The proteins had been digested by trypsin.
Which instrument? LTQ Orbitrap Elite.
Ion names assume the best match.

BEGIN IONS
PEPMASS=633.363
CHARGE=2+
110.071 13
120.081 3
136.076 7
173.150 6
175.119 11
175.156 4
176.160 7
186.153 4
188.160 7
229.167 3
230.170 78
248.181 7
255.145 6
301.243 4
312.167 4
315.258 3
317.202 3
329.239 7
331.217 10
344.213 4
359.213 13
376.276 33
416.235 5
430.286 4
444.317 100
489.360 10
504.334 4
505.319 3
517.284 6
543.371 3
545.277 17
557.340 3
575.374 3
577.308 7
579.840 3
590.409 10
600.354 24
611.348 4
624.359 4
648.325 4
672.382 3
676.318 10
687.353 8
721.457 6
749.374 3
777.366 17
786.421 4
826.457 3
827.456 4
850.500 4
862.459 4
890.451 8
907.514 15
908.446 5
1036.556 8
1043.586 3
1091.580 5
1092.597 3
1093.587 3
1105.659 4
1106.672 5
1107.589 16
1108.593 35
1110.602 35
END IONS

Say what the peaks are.
y1 376.28; y2 489.36; y3 590.41; y5 850.50; y6 907.51; b1 359.21; b2 416.24; b3 545.28; b4 676.32; b5 777.37; b6 890.45; a1 331.22; a3 517.28; a4 648.33; a5 749.37; a6 862.46; parent-H2O^2 624.36; whole tag 230.17

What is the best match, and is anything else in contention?
(+229.16)-EGEMTLK(+229.16) (high)